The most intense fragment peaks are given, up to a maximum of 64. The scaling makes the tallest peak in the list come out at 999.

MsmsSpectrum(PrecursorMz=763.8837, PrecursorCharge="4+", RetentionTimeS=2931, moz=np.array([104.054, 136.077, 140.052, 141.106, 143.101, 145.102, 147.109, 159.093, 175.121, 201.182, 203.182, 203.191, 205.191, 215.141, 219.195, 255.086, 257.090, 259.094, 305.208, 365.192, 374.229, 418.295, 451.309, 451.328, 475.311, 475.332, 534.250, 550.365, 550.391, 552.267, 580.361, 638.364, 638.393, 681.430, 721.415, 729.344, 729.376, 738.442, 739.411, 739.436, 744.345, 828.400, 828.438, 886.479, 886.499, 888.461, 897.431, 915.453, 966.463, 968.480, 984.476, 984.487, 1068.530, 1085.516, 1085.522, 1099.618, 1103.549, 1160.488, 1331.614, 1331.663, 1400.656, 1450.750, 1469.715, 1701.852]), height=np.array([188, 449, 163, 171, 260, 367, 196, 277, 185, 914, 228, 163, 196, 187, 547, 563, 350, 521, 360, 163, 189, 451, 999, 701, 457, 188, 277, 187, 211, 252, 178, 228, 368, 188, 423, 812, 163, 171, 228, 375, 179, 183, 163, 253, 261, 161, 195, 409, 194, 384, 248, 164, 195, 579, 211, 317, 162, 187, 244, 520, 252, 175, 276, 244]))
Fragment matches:
y1 +K[iTRAQ8plex]	451.309
y9	1450.750
b1 +[iTRAQ8plex]-L	418.295
b2 +G	475.311
b3 +Y	638.393
b4 +T	739.436
b5 +F	886.499
b7 +VN	1099.618
y13-H2O^2	968.480
b4-H2O	721.415
Imm-Y	136.077
Imm-W	159.093
Candidate: [iTRAQ8plex]-LGYTFVNIDDC[Carbamidomethyl]WAELNRDDK[iTRAQ8plex], probability 0.90
Modifications: an iTRAQ 8-plex tag on the N-terminus, carbamidomethylation on C11 and an iTRAQ 8-plex tag on K20
Calculated mass: 3051.5221 Da
Precursor error: -5.4 ppm
Share of listed intensity explained: 25%
Bonds covered: 8 of 19
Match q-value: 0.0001
From protein: Alpha-galactosidase (Ahy_B04g071539, A0A444ZKY7)
Position in protein: 86-105
Species: Arachis hypogaea
Measured neutral mass: 3051.506 Da
Stretches of unproven order: V6-N7, I8-C11, W12-D19

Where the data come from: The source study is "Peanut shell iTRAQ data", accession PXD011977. Biological source: Arachis hypogaea. The sample: run type: fraction series; material: shell; extract: high-pH reversed-phase peptide fraction; itraq channels: mixed treatment conditions. Digestion was done with trypsin. The measurements were made on TripleTOF 5600.